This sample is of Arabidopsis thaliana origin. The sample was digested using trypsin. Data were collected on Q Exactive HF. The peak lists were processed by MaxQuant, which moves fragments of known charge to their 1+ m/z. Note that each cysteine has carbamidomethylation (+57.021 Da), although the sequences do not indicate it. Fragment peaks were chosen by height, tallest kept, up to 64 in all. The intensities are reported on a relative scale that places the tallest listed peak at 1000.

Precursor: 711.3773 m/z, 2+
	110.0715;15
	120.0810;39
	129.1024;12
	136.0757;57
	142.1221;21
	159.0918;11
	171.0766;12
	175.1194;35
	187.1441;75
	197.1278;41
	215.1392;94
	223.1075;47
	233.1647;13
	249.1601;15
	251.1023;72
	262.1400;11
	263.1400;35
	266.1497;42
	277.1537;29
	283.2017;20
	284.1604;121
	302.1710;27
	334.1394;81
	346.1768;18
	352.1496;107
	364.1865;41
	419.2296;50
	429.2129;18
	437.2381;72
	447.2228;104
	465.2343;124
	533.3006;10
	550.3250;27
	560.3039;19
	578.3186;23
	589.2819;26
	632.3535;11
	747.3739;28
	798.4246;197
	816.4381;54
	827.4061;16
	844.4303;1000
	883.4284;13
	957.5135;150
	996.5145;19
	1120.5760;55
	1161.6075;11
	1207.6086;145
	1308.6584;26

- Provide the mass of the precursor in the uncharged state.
  That works out to 1420.740 Da: (m/z − 1.00728) × 2.

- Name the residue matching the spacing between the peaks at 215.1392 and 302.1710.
  The step is 87.0318; serine (S) has residue mass 87.0320 and matches it.

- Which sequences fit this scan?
  ITSYLPS(fo)GGPFVR
Assignment confidence: 0.90
Not ruled out: n/a

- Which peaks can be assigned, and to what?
  120.0810: imm. F, 136.0757: imm. Y, 175.1194: y1, 187.1441: a2, 197.1278: b2-H2O, 215.1392: b2, 223.1075: int(SY-CO), 249.1601: int(YL-CO), 251.1023: int(SY), 277.1537: int(YL), 284.1604: b3-H2O, 302.1710: b3, 334.1394: int(TSY-H2O), 346.1768: int(SYL-H2O), 352.1496: int(TSY), 364.1865: int(SYL), 437.2381: a4, 447.2228: b4-H2O, 465.2343: b4, 550.3250: a5, 560.3039: b5-H2O, 578.3186: b5, 632.3535: y6, 747.3739: y7, 827.4061: y8-NH3, 844.4303: y8, 957.5135: y9, 1120.5760: y10, 1207.6086: y11, 1308.6584: y12

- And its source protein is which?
  Biotin carboxylase, chloroplastic (CAC2, O04983), residues 427 to 439 (other genes whose proteins hold it: 3).